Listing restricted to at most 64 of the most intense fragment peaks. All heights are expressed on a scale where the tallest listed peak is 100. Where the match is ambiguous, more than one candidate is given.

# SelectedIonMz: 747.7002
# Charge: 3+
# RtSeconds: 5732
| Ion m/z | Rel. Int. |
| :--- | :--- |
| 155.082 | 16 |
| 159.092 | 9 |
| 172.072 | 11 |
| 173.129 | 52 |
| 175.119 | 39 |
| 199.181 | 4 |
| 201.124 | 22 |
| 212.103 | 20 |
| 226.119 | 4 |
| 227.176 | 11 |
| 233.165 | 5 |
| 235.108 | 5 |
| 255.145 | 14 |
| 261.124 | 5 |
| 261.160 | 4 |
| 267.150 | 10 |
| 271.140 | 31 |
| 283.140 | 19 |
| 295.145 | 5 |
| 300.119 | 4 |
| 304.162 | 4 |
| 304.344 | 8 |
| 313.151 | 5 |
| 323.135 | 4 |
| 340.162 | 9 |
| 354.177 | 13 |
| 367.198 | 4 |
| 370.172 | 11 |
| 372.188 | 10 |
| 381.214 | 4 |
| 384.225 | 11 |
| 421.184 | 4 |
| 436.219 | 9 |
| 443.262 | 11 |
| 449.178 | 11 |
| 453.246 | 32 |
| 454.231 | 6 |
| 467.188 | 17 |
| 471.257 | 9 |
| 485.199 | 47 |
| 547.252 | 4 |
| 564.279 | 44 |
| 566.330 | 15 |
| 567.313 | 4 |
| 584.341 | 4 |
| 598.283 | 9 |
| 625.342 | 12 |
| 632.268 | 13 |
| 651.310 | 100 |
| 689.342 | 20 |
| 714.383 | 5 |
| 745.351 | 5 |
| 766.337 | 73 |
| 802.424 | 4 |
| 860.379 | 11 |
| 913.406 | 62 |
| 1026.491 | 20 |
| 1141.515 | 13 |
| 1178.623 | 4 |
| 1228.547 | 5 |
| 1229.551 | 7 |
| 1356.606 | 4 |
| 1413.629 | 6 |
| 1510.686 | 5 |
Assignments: internal PG at 155.082; internal NG at 172.072; a_2 at 173.129; y_1 at 175.119; b_2 at 201.124; internal PGG at 212.103; internal LF-CO at 233.165; internal PY at 261.124; internal LF at 261.160; internal NGV at 271.140; internal PGGA at 283.140; internal DSP at 300.119; y_2 at 304.162; b_4-H2O at 354.177; internal PGGAS at 370.172; b_4 at 372.188; internal INGV at 384.225; a_5 at 443.262; b_5-H2O at 453.246; b_5-NH3 at 454.231; b_5 at 471.257; internal PGGASD at 485.199; y_4-NH3 at 547.252; y_4 at 564.279; b_6-H2O at 566.330; b_6-NH3 at 567.313; b_6 at 584.341; y_5 at 651.310; b_7-NH3 at 714.383; y_6 at 766.337; y_7 at 913.406; y_8 at 1026.491; y_9 at 1141.515; y_10 at 1228.547; y_12 at 1356.606; y_13 at 1413.629; y_14 at 1510.686
Candidates:
  SINGVLFPGGASDLFDSPYER: 99%
PTMs: none
Monoisotopic mass: 2240.0750 Da
Mass error: +1.7 ppm
Share of listed intensity explained: 77%
Termini: one end was not made by the enzyme

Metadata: Proteins were proteolysed with trypsin. The instrument used was Q Exactive.